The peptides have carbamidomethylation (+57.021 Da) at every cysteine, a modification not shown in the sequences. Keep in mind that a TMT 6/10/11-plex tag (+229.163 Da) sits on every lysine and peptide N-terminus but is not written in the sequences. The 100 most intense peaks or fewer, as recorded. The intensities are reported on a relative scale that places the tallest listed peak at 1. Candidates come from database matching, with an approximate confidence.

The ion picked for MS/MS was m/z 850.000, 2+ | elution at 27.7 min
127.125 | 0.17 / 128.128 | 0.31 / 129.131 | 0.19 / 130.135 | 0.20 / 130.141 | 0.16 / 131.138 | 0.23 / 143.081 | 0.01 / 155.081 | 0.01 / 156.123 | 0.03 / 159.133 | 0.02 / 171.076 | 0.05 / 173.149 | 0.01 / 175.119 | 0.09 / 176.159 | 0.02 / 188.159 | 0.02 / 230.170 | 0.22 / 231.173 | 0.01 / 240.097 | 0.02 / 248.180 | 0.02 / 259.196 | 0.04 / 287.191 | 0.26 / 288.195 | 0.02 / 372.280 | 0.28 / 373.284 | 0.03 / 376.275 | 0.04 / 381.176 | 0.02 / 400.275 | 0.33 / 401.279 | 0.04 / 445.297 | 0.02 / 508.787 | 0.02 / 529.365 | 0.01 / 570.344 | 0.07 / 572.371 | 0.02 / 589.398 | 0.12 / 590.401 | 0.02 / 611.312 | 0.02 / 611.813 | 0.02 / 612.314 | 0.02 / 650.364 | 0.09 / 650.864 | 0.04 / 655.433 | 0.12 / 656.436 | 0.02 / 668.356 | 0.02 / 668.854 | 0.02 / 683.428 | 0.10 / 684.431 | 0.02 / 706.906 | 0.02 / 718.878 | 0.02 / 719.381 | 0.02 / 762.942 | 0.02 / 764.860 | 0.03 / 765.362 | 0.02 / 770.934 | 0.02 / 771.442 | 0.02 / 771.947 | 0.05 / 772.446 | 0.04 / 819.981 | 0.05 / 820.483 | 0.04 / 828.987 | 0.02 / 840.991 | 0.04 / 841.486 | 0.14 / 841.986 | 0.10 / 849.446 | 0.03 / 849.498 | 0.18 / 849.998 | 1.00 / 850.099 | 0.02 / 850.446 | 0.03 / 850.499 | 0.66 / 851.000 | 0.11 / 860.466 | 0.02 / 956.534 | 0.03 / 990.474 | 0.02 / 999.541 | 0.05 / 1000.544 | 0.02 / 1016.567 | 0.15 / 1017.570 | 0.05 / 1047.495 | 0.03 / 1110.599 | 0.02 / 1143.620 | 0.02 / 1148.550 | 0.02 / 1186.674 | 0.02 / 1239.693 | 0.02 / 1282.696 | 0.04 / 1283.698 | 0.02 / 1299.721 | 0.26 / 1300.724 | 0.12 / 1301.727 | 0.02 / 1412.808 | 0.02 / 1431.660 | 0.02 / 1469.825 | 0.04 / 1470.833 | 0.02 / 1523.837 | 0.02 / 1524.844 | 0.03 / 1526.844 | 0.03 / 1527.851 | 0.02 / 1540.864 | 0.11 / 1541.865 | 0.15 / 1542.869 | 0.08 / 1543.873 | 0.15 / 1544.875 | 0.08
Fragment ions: 175.119 y1, 589.398 y3, 1016.567 y7, 508.787 y7++, 1186.674 y9, 1299.721 y10, 650.364 y10++, 1412.808 y11, 706.906 y11++, 287.191 b1, 400.275 b2, 570.344 b4, 683.428 b5, 1110.599 b9, 762.942 b11++, 572.371 y3-NH3, 999.541 y7-NH3, 1282.696 y10-NH3, 259.196 a1, 372.280 a2, 655.433 a5, 840.991 parent-H2O++, 841.486 parent-NH3++, 849.998 parent++, 143.081 internal P(ox)G-CO, 171.076 internal P(ox)G, 230.170 whole tag, 127.125 reporter ion, 128.128 reporter ion, 129.131 reporter ion, 130.135 reporter ion, 130.141 reporter ion, 131.138 reporter ion, 231.173 whole tag M+1, 288.195 b1 M+1, 373.284 a2 M+1, 401.279 b2 M+1, 590.401 y3 M+1, 650.864 y10++ M+1, 656.436 a5 M+1, 684.431 b5 M+1, 841.986 parent-NH3++ M+1, 850.499 parent++ M+1, 851.000 parent++ M+2, 1000.544 y7-NH3 M+1, 1017.570 y7 M+1, 1283.698 y10-NH3 M+1, 1300.724 y10 M+1, 1301.727 y10 M+2
Putative peptide: GLP(ox)GLP(ox)GQEGKR (0.90)
Modified residues: oxidation on P3 and oxidation on P6
Molecular formula: C68[13C]8H129N19[15N]2O22
Share of listed intensity explained: 77%
Bonds covered: 7 of 11
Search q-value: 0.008
Protein: Type I collagen (A0A3G1ZIU1)
Neutral mass: 1697.985 Da

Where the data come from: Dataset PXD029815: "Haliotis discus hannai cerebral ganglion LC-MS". Sampled organism(s): Haliotis discus hannai. Conditions of this sample: run type: fraction series; material: cerebral ganglion; time of day: 00:00 (group D) and 12:00 (group L) mixed in TMT set. The sample was digested using trypsin. Measured on LTQ FT (HCD).